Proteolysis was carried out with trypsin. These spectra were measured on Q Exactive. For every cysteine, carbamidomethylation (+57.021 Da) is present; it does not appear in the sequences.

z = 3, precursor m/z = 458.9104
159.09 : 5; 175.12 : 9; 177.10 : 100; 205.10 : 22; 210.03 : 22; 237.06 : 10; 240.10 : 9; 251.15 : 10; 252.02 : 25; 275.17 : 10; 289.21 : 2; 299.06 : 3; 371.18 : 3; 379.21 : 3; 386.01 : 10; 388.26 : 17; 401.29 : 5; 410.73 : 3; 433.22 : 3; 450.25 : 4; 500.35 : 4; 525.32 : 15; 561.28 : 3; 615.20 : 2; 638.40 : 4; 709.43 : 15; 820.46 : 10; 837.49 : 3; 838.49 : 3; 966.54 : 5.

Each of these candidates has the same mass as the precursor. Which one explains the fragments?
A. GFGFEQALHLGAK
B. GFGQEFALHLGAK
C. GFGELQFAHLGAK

(A)

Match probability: 0.99
Annotation: [(275.17, "y3"), (388.26, "y4"), (525.32, "y5"), (638.40, "y6"), (709.43, "y7"), (837.49, "y8"), (966.54, "y9"), (205.10, "b2"), (820.46, "y8-NH3"), (410.73, "y8-NH3(2+)"), (177.10, "a2"), (251.15, "int LH"), (379.21, "int HLGA"), (450.25, "int QALH")]